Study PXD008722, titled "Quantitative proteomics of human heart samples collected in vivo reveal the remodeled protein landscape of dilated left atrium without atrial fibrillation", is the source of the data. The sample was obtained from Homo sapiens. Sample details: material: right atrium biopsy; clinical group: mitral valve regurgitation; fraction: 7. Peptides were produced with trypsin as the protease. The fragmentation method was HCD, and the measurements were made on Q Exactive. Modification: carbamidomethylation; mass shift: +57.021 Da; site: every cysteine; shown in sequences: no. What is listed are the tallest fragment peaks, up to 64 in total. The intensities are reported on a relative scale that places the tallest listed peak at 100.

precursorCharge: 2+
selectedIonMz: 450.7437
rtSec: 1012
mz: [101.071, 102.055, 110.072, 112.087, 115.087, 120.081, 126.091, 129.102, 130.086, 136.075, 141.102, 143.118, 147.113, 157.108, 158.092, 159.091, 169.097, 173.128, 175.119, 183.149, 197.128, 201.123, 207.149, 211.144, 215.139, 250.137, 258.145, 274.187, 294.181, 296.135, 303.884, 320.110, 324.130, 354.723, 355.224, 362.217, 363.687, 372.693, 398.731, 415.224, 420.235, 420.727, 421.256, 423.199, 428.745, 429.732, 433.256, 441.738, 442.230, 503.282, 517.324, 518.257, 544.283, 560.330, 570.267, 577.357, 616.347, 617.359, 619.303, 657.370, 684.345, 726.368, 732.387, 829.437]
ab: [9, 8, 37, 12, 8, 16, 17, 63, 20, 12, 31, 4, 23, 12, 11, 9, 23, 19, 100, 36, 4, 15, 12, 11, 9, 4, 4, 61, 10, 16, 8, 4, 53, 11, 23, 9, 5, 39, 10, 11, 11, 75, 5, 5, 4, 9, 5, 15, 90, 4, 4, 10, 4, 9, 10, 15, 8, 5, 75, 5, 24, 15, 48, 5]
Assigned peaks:
| m/z | ion |
|---|---|
| 102.055 | Imm-E |
| 112.087 | Imm-R-NH3 |
| 141.102 | a2 |
| 157.108 | y1-H2O |
| 158.092 | y1-NH3 |
| 169.097 | b2 |
| 175.119 | y1 |
| 274.187 | y2 |
| 415.224 | y7 2+ |
| 441.738 | precursor-H2O 2+ |
| 442.230 | precursor-NH3 2+ |
| 518.257 | y4 |
| 619.303 | y5 |
| 726.368 | b7 |
| 732.387 | y6 |
| 829.437 | y7 |
Possible peptides:
#1 APITEDVR - very high
Modifications: none
Elemental formula: C38H65N11O14
Theoretical neutral mass: 899.4712 Da
Protein match: Cardiomyopathy-associated protein 5 (CMYA5, Q8N3K9)
Protein positions: 3323-3330
Protein's organism: Homo sapiens
Stretches of unproven order: E5-D6